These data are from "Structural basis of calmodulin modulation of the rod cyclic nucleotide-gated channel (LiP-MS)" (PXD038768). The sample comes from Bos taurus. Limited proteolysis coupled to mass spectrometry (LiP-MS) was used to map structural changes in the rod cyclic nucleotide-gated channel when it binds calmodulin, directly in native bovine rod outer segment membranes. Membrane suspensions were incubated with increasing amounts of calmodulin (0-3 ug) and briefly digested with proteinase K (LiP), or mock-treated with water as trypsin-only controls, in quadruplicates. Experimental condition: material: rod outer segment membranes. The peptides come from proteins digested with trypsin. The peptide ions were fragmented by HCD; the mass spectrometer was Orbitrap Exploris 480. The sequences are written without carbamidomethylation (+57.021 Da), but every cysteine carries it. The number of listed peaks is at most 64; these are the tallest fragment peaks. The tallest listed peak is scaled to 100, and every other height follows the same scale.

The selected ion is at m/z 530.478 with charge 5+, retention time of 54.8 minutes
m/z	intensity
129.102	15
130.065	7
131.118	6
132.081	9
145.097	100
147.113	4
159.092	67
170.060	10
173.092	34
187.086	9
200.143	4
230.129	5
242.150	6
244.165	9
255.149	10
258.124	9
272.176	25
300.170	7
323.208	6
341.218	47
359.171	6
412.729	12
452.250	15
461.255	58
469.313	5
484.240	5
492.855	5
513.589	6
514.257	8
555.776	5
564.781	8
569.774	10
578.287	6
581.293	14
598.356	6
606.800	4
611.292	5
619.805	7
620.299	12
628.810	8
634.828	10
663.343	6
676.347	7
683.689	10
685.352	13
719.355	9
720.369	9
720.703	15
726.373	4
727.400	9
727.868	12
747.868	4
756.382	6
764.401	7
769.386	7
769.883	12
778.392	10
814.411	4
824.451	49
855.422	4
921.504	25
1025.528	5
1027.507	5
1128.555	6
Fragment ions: 147.113 -> y1 | 244.165 -> y2 | 341.218 -> y3 | 469.313 -> y4 | 598.356 -> y5 | 727.400 -> y6 | 824.451 -> y7 | 412.729 -> y7^2 | 921.504 -> y8 | 461.255 -> y8^2 | 683.689 -> y20^3 | 726.373 -> y21^3 | 173.092 -> b2 | 359.171 -> b3 | 129.102 -> y1-18 | 323.208 -> y3-18 | 452.250 -> y8-18^2 | 663.343 -> b13-18^2 | 855.422 -> b17-18^2 | 145.097 -> a2 | 230.129 -> internal-AW-28 | 242.150 -> internal-LQ | 258.124 -> internal-AW | 272.176 -> internal-WL-28 | 300.170 -> internal-WL | 484.240 -> internal-PEEK | 581.293 -> internal-PPEEK | 159.092 -> immonium W
Likeliest peptide: TAWLQGAGPHRPAPGETPPEEKPPK (prob. 99%)
Protein match: Rod outer segment membrane protein 1 (ROM1, P52205); Taxon: Bos taurus; Neutral mass: 2647.354 Da; Order taken from the database: T1-A2, G6-T17